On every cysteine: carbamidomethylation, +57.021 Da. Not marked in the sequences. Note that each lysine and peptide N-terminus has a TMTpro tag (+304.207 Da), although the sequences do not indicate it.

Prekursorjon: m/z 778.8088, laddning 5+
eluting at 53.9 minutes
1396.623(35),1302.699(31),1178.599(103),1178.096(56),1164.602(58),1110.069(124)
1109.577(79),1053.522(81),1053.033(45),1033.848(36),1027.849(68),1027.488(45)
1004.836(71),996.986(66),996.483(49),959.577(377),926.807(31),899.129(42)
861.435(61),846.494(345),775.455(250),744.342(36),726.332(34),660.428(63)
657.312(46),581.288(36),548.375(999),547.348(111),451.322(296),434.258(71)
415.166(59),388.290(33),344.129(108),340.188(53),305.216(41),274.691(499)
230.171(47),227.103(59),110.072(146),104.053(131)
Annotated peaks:
m/z 451.322: y1 +K
m/z 548.375: y2 +P
m/z 274.691: y2^2
m/z 434.258: b1 +E
m/z 547.348: b2 +L
m/z 660.428: b3 +L
m/z 775.455: b4 +D
m/z 846.494: b5 +A
m/z 959.577: b6 +L
m/z 1302.699: b9 +PMD
m/z 996.483: b15^2
m/z 1053.033: b16^2 +I
m/z 1109.577: b17^2 +L
m/z 1178.096: b18^2 +H
m/z 227.103: internal PE
m/z 340.188: internal PEL
m/z 344.129: internal PMD
m/z 415.166: internal PMDA
m/z 657.312: internal PELTTD
m/z 104.053: immonium M
m/z 110.072: immonium H
m/z 305.216: whole tag
m/z 996.986: b15^2 13C
m/z 1110.069: b17^2 13C
m/z 1178.599: b18^2 13C
Possible sequences:
1. ELLDALPMDAYTHGCILHPELTTDSMIPK, very likely
Error: +3.0 ppm | Intensity explained: 86% | Cleavages seen: 13 of 28 | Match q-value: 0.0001 | From protein: Ganglioside-induced differentiation-associated protein 1-like 1 (Gdap1l1, Q8VE33) | Residues: 150-178 | Stretches of unproven order: P7-D9, A10-C15, P19-I27

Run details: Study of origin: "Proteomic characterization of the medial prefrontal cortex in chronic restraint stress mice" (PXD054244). The material is from Mus musculus. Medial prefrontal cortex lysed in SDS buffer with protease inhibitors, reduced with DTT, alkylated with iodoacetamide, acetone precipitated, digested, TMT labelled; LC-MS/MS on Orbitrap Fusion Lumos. Sample conditions: material: medial prefrontal cortex. The proteins were cleaved with trypsin. Instrument used: Orbitrap Fusion Lumos.